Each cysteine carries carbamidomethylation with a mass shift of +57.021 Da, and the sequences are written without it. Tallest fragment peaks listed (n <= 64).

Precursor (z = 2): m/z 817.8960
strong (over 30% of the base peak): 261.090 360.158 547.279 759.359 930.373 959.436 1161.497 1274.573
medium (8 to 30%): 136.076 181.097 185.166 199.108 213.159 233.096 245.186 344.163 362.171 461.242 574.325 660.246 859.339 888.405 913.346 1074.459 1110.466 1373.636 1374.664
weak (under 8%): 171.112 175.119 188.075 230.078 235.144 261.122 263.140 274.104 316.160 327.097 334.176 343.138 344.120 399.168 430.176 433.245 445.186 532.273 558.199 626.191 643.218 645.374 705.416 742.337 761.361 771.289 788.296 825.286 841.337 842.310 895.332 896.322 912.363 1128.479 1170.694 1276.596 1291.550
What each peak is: 245.186 = y2 | 705.416 = y6 | 230.078 = b2 | 344.120 = b3 | 660.246 = b6 | 788.296 = b7 | 859.339 = b8 | 930.373 = b9 | 1128.479 = b11 | 1291.550 = b12 | 327.097 = b3-NH3 | 643.218 = b6-NH3 | 841.337 = b8-H2O | 842.310 = b8-NH3 | 912.363 = b9-H2O | 913.346 = b9-NH3 | 1110.466 = b11-H2O | 344.163 = int(PTY-H2O) | 362.171 = int(PTY) | 445.186 = int(CGVQ) | 461.242 = int(PTYV) | 574.325 = int(PTYVL) | 136.076 = imm(Y)
Candidate peptides:
  DNNCGVQAAPTYVLI (high)
Mods: only the fixed ones
Molecular formula: C70H111N19O24S
Monoisotopic mass: 1633.7770 Da
Precursor error: +0.3 ppm
Share of listed intensity explained: 27%
Bonds covered: 9 of 14
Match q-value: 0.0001
Protein match: Digestive cysteine proteinase 2 (LOC113494464, A0A7E5VJZ2)
Position in protein: 539-553
Species: Trichoplusia ni
Residues the ladder does not order: D1-N2, C4-V6, P10-T11

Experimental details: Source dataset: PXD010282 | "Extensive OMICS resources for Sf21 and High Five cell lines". Organisms in this study: Spodoptera frugiperda and Trichoplusia ni. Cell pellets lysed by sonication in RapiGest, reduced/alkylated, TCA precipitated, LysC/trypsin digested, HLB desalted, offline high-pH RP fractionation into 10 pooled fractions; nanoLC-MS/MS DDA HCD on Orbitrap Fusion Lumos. Sample details: strain: High Five; material: cells; extract: tryptic peptides, high pH reversed-phase prefractionated; method: MaxQuant Andromeda peak list, HCD FTMS. The protease here was trypsin. These are deconvoluted peaks, so an ion of higher charge, the precursor included, can appear at its 1+ m/z.